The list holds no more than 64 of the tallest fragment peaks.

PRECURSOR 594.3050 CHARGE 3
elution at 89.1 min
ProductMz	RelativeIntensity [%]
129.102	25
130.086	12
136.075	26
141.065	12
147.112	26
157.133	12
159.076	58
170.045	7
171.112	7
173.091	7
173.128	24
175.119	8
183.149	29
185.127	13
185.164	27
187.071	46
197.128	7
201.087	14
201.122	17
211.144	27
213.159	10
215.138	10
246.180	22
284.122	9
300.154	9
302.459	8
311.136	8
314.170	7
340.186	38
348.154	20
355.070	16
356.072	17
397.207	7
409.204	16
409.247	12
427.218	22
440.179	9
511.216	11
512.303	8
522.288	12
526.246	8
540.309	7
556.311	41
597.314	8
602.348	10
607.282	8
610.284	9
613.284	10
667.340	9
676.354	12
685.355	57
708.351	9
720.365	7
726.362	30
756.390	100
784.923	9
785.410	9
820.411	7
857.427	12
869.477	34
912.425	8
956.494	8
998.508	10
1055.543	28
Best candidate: DAPLESIGELAEFYVK
Posterior probability: 99%
Not ruled out: none in contention
Precursor error: +0.0 ppm; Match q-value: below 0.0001; Organism: Nasonia vitripennis; Residues the ladder does not order: D1-A2
Peaks accounted for: 129.102 -> y1-H2O; 130.086 -> y1-NH3; 136.075 -> immonium Y; 147.112 -> y1; 157.133 -> int. LA-CO; 159.076 -> a2; 171.112 -> int. IG; 173.091 -> int. AE-CO; 173.128 -> int. SI-CO; 183.149 -> int. PL-CO; 185.127 -> int. LA; 187.071 -> b2; 201.087 -> int. AE; 201.122 -> int. SI; 211.144 -> int. PL; 246.180 -> y2; 284.122 -> b3; 300.154 -> int. IGE; 311.136 -> int. FY; 314.170 -> int. ELA; 340.186 -> int. PLE; 348.154 -> int. AEF; 397.207 -> b4; 409.247 -> y3; 427.218 -> int. PLES; 440.179 -> int. EFY; 511.216 -> int. AEFY; 526.246 -> b5; 556.311 -> y4; 613.284 -> b6; 667.340 -> y5-H2O; 685.355 -> y5; 708.351 -> b7-H2O; 726.362 -> b7; 756.390 -> y6; 869.477 -> y7; 912.425 -> b9; 998.508 -> y8; 1055.543 -> y9
Looks chimeric with: VISIVAELVHIAMTER, 3+, precursor 594.34. Ions: 175.119 -> y1; 213.159 -> b2; 607.282 -> y5; 720.365 -> y6; 857.427 -> y7; 956.494 -> y8

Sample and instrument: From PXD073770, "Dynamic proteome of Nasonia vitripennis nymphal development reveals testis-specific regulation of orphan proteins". The analysed material came from Nasonia vitripennis. Cleavage enzyme: trypsin. Data acquired on Q Exactive HF.